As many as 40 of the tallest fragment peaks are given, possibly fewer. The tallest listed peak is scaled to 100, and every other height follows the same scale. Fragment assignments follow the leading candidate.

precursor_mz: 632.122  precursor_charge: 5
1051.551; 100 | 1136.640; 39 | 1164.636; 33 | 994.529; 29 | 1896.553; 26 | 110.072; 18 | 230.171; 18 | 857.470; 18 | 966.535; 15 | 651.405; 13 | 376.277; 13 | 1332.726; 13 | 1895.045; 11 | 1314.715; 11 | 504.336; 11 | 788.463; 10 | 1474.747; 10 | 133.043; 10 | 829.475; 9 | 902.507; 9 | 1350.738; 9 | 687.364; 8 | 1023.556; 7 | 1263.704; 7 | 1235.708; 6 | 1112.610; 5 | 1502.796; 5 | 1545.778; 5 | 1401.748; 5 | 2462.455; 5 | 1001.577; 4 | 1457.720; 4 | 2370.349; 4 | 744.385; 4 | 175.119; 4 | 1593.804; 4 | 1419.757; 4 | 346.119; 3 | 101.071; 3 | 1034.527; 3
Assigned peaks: 1051.551 b8, 1136.640 a9, 1164.636 b9, 994.529 b7, 110.072 immonium H, 230.171 whole tag, 857.470 b6, 966.535 a7, 651.405 y3, 376.277 y1, 1332.726 b11-H2O, 1314.715 y9, 504.336 y2, 788.463 y4, 1474.747 y10, 133.043 immonium C(cam), 829.475 a6, 902.507 y5, 1350.738 b11, 687.364 b4, 1023.556 a8, 1263.704 b10, 1235.708 a10, 1112.610 y7-NH3, 1545.778 y11, 1001.577 y6, 1457.720 y10-NH3, 744.385 b5, 1593.804 b13-H2O, 346.119 C[+57.0215]GQ internal, 101.071 immonium Q, 1034.527 b8-NH3
Best candidate: [+229.1629]-RGEDGLHGIVSC[+57.0215]TAC[+57.0215]GQQVNHFQK[+229.1629] (high)
Modifications: a TMT 6/10/11-plex tag on the N-terminus, carbamidomethylation on C12, carbamidomethylation on C15 and a TMT 6/10/11-plex tag on K24
Chemical formula: C127[13C]8H216N40[15N]2O41S2
Calculated monoisotopic mass: 3155.5759 Da
Backbone bonds with an ion: 17 of 23
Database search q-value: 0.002
Protein match: Transcriptional regulator ATRX (ATRX, P46100)
Position in protein: 160-183
Precursor neutral mass: 3155.574 Da

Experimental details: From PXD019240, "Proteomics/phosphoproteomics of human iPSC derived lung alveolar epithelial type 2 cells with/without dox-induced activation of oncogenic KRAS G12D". Derived from Homo sapiens. Proteolysis was carried out with trypsin. Acquisition was done on Q Exactive HF-X. Multiply charged fragments may be listed at their singly charged m/z, since the data were charge-deconvoluted.